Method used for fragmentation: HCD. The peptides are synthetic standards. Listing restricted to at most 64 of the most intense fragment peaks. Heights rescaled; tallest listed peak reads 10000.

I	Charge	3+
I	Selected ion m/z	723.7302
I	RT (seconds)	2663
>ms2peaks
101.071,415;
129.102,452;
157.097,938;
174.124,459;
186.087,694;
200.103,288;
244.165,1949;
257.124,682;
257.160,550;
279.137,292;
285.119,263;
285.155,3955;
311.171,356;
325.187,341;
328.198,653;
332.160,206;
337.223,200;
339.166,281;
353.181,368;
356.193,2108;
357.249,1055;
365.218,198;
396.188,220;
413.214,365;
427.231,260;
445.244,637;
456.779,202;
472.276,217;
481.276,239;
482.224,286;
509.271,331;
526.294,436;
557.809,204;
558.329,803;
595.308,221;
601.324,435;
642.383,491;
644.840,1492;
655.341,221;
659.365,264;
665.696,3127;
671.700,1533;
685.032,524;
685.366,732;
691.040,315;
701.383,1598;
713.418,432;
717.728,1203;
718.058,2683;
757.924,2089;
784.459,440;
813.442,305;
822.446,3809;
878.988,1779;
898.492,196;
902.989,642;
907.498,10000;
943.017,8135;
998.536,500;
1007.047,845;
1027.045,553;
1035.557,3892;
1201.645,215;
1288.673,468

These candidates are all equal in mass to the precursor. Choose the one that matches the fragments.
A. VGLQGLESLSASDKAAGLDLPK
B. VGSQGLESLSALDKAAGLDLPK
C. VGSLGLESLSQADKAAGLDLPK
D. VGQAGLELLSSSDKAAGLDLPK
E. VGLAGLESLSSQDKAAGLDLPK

Best fit: D
Matched b and y fragment ions: 11 for A, 10 for B, 10 for C, 26 for D and 10 for E.

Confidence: confident, 99%
Fragment annotation: 907.498 is y18^2+; 943.017 is y19^2+; 285.155 is b3; 1035.557 is y21^2+; 822.446 is y16^2+; 718.058 is p-NH3^3+; 356.193 is b4; 757.924 is y15^2+; 244.165 is y2; 878.988 is y17^2+; 701.383 is y14^2+; 671.700 is y20^3+; 644.840 is y13^2+; 717.728 is p-H2O^3+; 357.249 is y3; 157.097 is b2; 1007.047 is y20^2+; 186.087 is int(GQ); 257.124 is int(GQA); 328.198 is a4; 1027.045 is y21-NH3^2+; 257.160 is a3; 998.536 is y20-NH3^2+; 642.383 is y6; 1288.673 is y13; 129.102 is a2; 784.459 is y8; 526.294 is b6; 601.324 is y12^2+; 713.418 is y7; 101.071 is Q immonium; 413.214 is b5; 509.271 is b6-NH3; 813.442 is y16-H2O^2+; 200.103 is int(QA); 339.166 is b4-NH3; 655.341 is b7; 396.188 is b5-NH3; 472.276 is y4; 1201.645 is y12; 557.809 is y11^2+; 456.779 is y9^2+; 898.492 is y18-H2O^2+